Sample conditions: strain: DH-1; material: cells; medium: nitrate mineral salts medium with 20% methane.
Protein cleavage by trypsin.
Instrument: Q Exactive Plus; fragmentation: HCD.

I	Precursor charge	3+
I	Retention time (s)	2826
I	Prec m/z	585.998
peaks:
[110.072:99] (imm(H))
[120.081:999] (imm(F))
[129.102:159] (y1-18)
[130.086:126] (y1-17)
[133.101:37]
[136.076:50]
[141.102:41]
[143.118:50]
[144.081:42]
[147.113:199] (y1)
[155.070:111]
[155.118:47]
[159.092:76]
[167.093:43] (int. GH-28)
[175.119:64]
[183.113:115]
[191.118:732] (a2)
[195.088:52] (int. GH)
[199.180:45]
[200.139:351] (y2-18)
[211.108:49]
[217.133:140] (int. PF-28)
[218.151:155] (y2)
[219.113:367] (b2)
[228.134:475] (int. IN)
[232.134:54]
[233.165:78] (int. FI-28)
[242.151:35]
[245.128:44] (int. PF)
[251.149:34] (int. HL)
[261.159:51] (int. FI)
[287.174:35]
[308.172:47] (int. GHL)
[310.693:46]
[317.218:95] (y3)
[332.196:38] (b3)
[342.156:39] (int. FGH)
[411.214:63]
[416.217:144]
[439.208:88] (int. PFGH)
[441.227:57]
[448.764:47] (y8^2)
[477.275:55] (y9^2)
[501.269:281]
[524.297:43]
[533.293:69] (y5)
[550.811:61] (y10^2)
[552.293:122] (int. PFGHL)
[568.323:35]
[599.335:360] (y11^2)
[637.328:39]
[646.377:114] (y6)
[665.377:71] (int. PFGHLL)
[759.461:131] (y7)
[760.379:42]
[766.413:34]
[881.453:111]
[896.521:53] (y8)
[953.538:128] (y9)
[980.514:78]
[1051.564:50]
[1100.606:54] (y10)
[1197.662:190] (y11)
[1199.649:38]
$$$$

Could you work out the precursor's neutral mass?
1754.972 Da, the result of (m/z minus 1.00728) times 3.

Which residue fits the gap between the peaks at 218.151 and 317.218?
The step is 99.067; valine (V) has residue mass 99.068 and matches it.

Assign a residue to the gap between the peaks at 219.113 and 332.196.
A gap of 113.083 fits leucine or isoleucine (L/I), residue mass 113.084.

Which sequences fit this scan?
AFINIPFGHLLTDVAK
Probability: 0.99

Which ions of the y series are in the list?
y1, y2, y3, y5, y6, y7, y8, y9, y10 and y11.

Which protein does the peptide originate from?
EF-hand domain-containing protein (A1507_09975, A0A177NJJ3, Methylomonas koyamae), residues 656 to 671; number of other genes with the same peptide: 1.

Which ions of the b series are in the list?
b2 and b3.